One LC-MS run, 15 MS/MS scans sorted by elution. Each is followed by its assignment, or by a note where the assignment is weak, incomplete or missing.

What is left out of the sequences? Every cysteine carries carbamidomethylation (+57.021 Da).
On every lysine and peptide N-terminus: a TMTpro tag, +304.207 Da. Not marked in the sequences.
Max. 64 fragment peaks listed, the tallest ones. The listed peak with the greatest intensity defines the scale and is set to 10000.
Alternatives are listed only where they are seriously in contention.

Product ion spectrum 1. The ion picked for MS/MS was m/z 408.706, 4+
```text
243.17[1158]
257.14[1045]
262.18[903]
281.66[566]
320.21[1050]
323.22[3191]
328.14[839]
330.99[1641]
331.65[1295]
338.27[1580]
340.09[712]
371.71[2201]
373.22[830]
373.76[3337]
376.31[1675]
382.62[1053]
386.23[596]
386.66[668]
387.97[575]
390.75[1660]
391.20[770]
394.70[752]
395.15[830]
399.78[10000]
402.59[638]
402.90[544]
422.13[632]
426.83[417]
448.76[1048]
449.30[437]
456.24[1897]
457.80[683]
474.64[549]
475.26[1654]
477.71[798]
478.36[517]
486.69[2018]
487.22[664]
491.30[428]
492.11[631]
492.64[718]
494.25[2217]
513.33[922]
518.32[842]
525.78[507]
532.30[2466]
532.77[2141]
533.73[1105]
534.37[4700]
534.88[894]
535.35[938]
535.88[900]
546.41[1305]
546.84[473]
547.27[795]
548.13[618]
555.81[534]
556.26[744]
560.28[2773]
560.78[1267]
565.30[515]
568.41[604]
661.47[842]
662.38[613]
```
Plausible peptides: unassigned
Measured neutral mass: 1630.795 Da

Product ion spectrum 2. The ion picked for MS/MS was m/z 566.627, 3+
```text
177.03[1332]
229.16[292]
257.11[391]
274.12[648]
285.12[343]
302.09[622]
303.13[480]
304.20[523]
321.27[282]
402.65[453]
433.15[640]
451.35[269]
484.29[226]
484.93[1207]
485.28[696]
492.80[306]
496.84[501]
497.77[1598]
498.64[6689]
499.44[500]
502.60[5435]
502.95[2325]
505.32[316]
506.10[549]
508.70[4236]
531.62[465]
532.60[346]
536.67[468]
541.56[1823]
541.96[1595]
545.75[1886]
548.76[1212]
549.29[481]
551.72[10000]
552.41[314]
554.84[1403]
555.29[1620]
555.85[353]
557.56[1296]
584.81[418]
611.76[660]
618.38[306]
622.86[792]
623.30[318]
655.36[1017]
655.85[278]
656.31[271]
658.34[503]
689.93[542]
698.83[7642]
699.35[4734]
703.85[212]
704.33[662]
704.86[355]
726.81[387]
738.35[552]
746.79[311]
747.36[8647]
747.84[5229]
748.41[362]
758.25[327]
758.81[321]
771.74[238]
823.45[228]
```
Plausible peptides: not identified
Measured neutral mass: 1696.859 Da

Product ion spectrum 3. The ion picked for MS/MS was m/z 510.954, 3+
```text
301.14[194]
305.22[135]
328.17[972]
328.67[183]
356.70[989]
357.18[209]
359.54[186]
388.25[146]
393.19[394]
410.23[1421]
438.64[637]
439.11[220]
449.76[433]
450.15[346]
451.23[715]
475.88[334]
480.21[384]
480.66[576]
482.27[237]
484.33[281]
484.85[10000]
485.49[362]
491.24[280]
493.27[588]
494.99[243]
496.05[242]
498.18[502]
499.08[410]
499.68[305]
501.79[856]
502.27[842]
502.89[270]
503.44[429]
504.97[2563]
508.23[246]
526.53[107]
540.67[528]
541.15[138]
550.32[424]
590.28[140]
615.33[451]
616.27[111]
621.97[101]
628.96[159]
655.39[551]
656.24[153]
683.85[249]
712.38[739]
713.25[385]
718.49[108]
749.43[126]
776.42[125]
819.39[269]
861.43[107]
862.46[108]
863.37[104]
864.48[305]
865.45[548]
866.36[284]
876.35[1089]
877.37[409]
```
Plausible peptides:
* SLELAGDAPTPR, less likely
* TGSPATPPLTER, less likely
Measured neutral mass: 1529.840 Da
Matched peaks (best match):
357.18  y7 2+

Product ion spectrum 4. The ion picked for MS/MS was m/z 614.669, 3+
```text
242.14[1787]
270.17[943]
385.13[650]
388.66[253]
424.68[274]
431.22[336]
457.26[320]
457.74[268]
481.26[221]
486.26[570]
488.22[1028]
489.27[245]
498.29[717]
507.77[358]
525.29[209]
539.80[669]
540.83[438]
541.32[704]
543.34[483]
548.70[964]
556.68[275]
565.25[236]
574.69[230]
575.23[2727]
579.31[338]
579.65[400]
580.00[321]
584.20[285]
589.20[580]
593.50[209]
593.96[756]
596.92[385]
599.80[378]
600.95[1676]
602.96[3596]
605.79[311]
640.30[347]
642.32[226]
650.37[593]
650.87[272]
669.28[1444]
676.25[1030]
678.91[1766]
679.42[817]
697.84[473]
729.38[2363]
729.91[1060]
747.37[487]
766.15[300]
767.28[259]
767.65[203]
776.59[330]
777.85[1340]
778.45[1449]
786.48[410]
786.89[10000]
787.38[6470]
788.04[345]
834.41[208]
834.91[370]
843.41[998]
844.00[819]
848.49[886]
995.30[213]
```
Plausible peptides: unidentified
Measured neutral mass: 1840.985 Da

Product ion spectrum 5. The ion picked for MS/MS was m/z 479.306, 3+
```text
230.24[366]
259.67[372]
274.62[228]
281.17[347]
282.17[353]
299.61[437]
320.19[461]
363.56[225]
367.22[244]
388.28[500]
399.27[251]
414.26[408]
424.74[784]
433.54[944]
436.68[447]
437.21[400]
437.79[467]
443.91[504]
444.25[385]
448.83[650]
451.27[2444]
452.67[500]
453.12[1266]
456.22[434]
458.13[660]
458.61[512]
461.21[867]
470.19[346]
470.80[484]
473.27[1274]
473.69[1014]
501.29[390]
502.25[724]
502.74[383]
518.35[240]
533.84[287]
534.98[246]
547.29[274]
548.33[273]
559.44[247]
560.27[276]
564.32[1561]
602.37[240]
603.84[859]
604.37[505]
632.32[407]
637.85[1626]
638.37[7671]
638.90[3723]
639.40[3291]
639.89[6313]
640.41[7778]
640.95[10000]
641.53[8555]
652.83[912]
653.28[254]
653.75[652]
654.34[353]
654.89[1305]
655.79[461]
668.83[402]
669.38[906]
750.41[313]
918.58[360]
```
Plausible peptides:
* GRPAWLK, about even
Measured neutral mass: 1434.896 Da
Matched peaks:
451.27  y1
473.27  precursor-H2O 3+
518.35  b2
564.32  y2
669.38  b4-NH3
750.41  y3
918.58  y5

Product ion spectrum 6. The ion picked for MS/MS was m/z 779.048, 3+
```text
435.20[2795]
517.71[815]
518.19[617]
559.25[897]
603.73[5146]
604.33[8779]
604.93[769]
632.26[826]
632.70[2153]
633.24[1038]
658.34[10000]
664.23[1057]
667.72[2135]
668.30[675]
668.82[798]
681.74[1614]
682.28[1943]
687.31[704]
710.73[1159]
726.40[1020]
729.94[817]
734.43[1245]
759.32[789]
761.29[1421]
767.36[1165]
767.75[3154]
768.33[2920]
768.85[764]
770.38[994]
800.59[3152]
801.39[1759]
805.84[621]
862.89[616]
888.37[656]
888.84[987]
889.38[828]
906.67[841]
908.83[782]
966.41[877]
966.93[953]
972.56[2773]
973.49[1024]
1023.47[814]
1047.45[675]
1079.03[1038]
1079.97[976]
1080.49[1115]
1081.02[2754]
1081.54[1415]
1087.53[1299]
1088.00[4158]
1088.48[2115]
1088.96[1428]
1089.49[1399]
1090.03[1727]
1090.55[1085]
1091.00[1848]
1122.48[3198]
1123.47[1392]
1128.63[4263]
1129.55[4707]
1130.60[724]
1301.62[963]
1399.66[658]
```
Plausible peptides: none found
Measured neutral mass: 2334.122 Da

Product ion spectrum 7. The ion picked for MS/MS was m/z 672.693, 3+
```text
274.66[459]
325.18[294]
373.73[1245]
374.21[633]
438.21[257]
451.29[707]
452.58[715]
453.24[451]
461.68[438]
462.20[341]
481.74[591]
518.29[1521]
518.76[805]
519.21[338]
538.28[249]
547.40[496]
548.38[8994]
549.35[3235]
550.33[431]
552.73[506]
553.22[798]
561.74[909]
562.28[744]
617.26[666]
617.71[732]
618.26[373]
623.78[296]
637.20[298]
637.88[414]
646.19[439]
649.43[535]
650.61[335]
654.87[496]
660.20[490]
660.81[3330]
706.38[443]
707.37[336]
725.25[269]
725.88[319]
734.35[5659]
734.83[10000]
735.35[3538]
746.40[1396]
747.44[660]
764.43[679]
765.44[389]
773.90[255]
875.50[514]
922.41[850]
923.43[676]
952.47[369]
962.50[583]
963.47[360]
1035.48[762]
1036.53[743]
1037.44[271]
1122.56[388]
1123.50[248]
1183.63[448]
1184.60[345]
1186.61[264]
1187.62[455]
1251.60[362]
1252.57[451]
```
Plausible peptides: no reliable match
Measured neutral mass: 2015.057 Da

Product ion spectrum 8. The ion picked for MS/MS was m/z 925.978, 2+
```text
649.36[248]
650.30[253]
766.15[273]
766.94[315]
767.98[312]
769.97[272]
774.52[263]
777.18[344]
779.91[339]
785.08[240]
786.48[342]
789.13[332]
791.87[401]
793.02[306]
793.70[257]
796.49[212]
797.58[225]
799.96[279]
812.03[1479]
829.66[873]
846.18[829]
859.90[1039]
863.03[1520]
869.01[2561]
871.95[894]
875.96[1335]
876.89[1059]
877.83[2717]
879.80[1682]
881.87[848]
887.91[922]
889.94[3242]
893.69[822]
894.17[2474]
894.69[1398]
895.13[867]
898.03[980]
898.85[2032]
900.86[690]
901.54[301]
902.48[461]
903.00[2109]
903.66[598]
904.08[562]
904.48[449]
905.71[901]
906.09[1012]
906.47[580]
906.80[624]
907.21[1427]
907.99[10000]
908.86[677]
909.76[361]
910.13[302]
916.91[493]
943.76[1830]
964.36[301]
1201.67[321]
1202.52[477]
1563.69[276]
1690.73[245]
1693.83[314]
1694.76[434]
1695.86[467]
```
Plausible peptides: unassigned
Measured neutral mass: 1849.941 Da

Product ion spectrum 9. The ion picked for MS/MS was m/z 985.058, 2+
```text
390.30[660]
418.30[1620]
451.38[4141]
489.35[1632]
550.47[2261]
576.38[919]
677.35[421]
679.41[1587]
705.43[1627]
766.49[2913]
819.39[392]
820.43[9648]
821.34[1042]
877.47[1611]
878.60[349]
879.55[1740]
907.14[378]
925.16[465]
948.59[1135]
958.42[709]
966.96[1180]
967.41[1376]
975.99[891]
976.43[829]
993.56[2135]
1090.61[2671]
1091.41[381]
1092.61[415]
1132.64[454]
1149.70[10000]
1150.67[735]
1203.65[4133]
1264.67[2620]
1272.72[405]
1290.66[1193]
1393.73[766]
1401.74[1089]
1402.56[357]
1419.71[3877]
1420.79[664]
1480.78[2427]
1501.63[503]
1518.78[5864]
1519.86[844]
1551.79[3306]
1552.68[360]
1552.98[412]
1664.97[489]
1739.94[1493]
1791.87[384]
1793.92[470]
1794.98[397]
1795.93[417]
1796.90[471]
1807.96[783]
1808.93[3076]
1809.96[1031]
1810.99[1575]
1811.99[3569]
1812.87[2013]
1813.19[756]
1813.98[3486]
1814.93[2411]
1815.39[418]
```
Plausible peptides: no reliable match
Measured neutral mass: 1968.101 Da

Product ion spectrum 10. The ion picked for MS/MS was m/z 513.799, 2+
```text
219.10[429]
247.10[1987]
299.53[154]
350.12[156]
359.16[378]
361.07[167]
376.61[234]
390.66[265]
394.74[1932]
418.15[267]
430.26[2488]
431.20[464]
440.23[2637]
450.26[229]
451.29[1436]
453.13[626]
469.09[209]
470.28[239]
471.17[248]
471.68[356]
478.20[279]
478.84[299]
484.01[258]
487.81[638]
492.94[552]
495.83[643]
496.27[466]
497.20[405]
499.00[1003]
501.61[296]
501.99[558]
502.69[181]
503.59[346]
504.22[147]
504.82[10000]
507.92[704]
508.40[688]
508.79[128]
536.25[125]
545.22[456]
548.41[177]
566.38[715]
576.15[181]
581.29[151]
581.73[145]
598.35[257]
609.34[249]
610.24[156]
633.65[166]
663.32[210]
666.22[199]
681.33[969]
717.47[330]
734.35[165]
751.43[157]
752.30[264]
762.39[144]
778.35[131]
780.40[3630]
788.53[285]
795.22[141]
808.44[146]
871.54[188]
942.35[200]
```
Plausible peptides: none found
Measured neutral mass: 1025.583 Da

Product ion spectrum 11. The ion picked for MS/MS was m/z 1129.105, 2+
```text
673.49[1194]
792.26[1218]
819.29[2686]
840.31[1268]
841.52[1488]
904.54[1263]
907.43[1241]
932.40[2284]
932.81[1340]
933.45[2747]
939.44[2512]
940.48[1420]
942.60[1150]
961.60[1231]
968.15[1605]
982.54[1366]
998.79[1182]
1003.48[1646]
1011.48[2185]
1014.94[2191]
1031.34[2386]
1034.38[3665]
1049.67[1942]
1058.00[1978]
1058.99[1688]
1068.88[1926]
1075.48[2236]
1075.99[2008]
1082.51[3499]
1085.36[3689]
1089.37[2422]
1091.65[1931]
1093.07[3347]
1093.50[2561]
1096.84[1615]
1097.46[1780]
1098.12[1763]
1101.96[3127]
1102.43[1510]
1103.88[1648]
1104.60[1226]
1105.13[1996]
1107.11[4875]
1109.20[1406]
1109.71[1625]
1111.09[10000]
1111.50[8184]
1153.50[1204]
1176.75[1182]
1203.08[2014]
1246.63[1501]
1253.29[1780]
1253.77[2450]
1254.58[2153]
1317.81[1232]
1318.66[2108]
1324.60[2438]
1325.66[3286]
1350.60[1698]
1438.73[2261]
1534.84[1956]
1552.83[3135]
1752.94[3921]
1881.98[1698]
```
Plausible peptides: unknown
Measured neutral mass: 2256.195 Da

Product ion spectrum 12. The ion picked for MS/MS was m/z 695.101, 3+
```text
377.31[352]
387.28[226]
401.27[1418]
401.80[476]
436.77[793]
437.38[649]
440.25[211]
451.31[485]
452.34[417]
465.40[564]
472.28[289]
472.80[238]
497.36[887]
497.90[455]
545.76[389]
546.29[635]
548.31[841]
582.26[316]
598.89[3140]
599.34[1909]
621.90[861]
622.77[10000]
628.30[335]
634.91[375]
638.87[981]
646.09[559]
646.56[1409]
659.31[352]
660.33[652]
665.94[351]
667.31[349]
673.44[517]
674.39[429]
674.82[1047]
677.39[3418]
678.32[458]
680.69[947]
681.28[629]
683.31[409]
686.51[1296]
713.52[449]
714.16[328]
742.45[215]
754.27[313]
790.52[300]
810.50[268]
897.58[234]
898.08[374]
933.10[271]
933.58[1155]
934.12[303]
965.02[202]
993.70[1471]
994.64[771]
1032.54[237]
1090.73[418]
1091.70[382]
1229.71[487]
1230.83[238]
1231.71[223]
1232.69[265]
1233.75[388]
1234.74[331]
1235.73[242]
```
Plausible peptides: unknown
Measured neutral mass: 2082.281 Da

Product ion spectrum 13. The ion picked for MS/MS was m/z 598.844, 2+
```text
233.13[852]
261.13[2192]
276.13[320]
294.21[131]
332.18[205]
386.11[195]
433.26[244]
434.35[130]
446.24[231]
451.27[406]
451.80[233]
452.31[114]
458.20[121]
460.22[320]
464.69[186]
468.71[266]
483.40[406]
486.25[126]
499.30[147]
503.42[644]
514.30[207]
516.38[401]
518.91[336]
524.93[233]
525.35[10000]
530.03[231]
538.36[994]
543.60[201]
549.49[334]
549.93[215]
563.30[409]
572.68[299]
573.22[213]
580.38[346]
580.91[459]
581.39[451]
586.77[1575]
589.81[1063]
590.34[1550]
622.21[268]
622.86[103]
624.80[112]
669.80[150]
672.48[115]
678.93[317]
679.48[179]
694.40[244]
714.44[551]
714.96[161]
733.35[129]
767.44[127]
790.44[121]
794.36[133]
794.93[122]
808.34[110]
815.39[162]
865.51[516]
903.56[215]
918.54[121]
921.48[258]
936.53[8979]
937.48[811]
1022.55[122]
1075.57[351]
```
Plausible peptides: none found
Measured neutral mass: 1195.673 Da

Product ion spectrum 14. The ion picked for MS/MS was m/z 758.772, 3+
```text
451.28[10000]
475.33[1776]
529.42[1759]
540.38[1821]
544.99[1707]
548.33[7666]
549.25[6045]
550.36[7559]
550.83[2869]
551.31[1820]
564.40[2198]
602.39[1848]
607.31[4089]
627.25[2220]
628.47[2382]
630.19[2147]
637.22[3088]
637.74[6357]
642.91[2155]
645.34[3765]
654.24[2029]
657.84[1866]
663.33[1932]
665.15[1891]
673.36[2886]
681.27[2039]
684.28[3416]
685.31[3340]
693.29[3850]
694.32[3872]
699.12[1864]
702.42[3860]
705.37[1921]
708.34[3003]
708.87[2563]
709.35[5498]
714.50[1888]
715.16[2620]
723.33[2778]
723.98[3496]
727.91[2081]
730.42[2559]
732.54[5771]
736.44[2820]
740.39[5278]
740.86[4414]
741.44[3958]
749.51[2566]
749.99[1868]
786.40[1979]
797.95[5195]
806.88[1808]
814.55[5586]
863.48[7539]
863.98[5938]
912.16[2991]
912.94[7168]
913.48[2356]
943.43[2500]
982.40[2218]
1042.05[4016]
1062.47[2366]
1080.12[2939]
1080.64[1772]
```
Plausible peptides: not identified
Measured neutral mass: 2273.294 Da

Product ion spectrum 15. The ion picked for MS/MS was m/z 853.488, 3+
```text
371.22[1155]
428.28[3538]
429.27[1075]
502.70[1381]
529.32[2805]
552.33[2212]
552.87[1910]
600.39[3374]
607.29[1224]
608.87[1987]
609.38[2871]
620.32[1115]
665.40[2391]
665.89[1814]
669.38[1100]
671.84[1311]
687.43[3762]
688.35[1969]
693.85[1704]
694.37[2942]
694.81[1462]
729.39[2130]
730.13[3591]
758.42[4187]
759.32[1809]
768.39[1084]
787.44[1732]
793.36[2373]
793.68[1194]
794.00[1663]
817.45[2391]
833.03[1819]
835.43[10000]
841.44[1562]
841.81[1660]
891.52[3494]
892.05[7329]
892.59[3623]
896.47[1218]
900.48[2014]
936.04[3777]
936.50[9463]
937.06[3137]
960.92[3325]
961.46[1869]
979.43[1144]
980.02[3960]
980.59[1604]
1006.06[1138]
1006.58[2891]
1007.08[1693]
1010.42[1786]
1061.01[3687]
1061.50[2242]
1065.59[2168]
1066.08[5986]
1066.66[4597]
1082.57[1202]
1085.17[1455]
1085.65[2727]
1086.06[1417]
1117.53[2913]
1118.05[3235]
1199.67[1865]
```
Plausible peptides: unknown
Measured neutral mass: 2557.442 Da

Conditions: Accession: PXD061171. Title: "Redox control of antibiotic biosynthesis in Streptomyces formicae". Organism of origin: Streptomyces formicae. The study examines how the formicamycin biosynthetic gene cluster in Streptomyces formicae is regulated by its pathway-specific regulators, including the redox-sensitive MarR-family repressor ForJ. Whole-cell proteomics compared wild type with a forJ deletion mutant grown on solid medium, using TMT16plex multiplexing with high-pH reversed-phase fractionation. Sample conditions: material: whole-cell biomass; medium: SFM agar; time: 5 days growth. The digesting enzyme was trypsin. Data were collected with CID fragmentation on Orbitrap Eclipse. Low-resolution MS/MS; allow 0.5 m/z on fragment masses.